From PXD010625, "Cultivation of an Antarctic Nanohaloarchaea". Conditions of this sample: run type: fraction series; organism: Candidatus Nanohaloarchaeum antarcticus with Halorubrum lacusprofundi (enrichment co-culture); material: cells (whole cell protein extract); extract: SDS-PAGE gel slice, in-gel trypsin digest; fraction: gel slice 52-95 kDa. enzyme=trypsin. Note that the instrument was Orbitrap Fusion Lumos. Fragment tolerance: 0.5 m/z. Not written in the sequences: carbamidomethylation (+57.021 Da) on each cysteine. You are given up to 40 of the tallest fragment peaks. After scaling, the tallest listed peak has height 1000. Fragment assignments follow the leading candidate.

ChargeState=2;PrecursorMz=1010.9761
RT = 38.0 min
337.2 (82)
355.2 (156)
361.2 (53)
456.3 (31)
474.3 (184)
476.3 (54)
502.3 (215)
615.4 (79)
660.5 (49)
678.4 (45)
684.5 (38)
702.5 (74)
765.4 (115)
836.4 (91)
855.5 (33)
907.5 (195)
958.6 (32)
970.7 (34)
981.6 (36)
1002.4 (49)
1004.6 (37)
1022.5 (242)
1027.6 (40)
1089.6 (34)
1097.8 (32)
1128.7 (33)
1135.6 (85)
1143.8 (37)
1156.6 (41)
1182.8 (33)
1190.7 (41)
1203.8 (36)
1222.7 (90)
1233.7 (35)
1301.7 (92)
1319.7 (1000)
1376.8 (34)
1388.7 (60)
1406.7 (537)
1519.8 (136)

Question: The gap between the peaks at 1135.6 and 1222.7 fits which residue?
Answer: Peak-to-peak difference 87.1; matches serine (S), residue mass 87.0.

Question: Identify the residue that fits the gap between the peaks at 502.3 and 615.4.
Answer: Measured gap 113.1 versus residue mass 113.1: a match to leucine or isoleucine (L/I).

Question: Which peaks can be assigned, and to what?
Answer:
ion	m/z
y(13)	1319.7
y(14)	1406.7
y(10)	1022.5
b(5)	502.3
y(9)	907.5
a(5)	474.3
b(4)	355.2
y(15)	1519.8
y(7)	765.4
y(13)-H2O	1301.7
y(8)	836.4
y(12)	1222.7
y(11)	1135.6
b(4)-H2O	337.2
b(6)	615.4
b(7)	702.5
y(14)-H2O	1388.7
y(4)	476.3
y(3)	361.2
y(6)	678.4
b(7)-H2O	684.5
y(10)-H2O	1004.6
b(10)-H2O	981.6

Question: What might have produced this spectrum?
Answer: {"[Gln->pyro-Glu]-QVSGFLSPSIDAASSDDSVR": 0.99}